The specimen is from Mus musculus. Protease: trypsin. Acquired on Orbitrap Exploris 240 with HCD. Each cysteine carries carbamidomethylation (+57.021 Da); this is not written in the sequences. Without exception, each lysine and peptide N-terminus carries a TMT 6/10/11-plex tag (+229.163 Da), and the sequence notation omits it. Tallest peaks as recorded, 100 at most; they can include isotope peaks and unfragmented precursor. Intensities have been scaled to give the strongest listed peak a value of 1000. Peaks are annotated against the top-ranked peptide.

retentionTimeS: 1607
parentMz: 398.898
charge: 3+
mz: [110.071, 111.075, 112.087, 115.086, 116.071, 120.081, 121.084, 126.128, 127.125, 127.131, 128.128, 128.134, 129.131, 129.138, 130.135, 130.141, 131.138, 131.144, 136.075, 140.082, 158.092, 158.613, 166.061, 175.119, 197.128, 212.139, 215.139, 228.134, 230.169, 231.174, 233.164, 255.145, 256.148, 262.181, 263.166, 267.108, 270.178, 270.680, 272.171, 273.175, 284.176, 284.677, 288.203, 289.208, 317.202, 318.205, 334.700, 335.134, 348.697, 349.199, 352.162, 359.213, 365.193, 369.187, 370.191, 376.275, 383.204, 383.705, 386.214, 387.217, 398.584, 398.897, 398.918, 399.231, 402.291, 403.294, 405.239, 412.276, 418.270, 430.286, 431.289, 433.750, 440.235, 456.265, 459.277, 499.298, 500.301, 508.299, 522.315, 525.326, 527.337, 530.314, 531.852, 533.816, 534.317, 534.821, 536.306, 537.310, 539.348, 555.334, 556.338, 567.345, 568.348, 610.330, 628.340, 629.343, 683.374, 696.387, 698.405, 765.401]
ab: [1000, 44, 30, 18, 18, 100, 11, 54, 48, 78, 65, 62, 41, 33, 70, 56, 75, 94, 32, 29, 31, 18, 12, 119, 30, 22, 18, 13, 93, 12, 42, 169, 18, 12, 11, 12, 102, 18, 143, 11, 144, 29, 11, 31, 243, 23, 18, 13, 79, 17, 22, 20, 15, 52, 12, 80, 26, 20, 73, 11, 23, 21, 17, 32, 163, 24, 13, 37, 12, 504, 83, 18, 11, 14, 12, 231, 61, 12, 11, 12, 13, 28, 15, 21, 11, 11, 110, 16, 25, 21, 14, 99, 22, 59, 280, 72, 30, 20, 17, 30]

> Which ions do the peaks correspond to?
imm H 110.071
imm H isotope 111.075
imm R-NH3 112.087
tag reporter 126.128
tag reporter 127.125
tag reporter 127.131
tag reporter 128.128
tag reporter 128.134
tag reporter 129.131
tag reporter 129.138
tag reporter 130.135
tag reporter 130.141
tag reporter 131.138
tag reporter 131.144
y1-NH3 158.092
y1 175.119
int(LN) 228.134
whole tag 230.169
whole tag isotope 231.174
y2-NH3 255.145
y2-NH3 isotope 256.148
int(HE) 267.108
y2 272.171
y2 isotope 273.175
b3++ 284.176
b3++ isotope 284.677
a1 289.208
b1 317.202
b1 isotope 318.205
b4++ 348.697
b4++ isotope 349.199
y3-NH3 369.187
y3-NH3 isotope 370.191
y6++ 383.204
y6++ isotope 383.705
y3 386.214
y3 isotope 387.217
precursor+++ 398.897
a2 402.291
a2 isotope 403.294
b5++ 405.239
b2-H2O 412.276
b2 430.286
b2 isotope 431.289
y4 499.298
y4 isotope 500.301
a3 539.348
b3 567.345
b3 isotope 568.348
y5-H2O 610.330
y5 628.340
y5 isotope 629.343
b4 696.387
y6 765.401

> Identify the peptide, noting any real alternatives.
SLHELNPR, high

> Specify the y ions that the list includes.
y1, y2, y3, y4, y5 and y6.

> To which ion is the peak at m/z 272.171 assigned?
m/z 272.171 is due to y2, that is, the last 2 residues (PR), charge 1+.

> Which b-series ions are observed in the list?
b1, b2, b3, b4 and b5.

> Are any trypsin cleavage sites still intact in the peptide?
No.